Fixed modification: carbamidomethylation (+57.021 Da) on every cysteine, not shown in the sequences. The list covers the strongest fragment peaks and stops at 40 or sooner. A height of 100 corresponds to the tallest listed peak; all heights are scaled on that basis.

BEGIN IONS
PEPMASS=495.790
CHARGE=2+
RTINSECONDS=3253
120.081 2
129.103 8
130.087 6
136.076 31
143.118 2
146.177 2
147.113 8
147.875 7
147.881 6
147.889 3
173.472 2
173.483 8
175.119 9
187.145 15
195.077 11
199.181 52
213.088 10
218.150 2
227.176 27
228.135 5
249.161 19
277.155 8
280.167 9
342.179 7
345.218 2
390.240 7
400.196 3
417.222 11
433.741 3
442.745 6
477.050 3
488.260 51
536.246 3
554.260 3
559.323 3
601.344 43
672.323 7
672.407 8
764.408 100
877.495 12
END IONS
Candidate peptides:
  LLYLANAGR	99%
Calculated mass: 989.5658 Da | Explained intensity: 71% | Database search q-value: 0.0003 | From protein: Damage-control phosphatase ARMT1-like metal-binding domain-containing protein (DVU_1887, Q72AV3) | Position in protein: 201-209 | Organism: Nitratidesulfovibrio vulgaris | Order taken from the database: N6-G8
Assigned peaks:
y7	764.41
a2	199.18
y5	488.26
y6	601.34
imm Y	136.08
b2	227.18
LY-CO internal	249.16
y8	877.50
y4	417.22
y1	175.12
LY internal	277.16
b3	390.24
y4-NH3	400.20

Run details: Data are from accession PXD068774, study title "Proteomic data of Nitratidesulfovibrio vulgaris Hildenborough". The sample was prepared from Nitratidesulfovibrio vulgaris str. Hildenborough. Sample details: strain: Hildenborough DSM 644; material: whole cell pellet; treatment: no sulfamethoxazole; dose: 0 µM; medium: hydrogen, acetate, sulfate; time: day 31, late stationary phase; extract: tryptic digest of crude extract. The protein sample was treated with trypsin for digestion. Spectra were recorded on Orbitrap Fusion using HCD fragmentation.